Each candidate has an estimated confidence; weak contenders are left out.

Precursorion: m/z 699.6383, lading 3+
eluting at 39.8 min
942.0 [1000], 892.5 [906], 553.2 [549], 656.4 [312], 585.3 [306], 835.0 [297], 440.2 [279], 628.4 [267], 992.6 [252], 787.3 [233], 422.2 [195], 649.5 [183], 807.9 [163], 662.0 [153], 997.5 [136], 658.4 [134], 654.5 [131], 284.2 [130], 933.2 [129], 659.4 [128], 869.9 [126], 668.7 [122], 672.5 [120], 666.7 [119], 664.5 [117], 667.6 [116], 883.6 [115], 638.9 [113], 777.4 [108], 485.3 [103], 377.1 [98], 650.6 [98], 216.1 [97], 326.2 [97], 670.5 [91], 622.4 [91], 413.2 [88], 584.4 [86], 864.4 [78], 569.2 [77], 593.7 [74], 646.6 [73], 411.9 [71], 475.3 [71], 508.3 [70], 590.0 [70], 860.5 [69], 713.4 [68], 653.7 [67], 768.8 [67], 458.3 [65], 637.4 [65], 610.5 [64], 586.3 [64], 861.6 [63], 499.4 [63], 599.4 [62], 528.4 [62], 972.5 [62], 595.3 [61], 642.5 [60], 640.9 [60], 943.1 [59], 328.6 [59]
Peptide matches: no reliable match

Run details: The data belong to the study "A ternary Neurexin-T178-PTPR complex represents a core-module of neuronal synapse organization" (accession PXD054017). The study covers Mus musculus and Rattus norvegicus. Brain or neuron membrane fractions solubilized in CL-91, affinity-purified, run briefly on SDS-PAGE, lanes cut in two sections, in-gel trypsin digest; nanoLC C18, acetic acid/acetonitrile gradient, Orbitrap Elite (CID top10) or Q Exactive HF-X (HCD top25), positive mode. Experimental condition: material: brain membrane fraction; treatment: affinity purification with anti-NRX1A; method: Orbitrap Elite, CID top10. The protein sample was treated with trypsin for digestion. Fragmentation was carried out by CID. Fragment masses are of low resolution, good to about 0.5 m/z.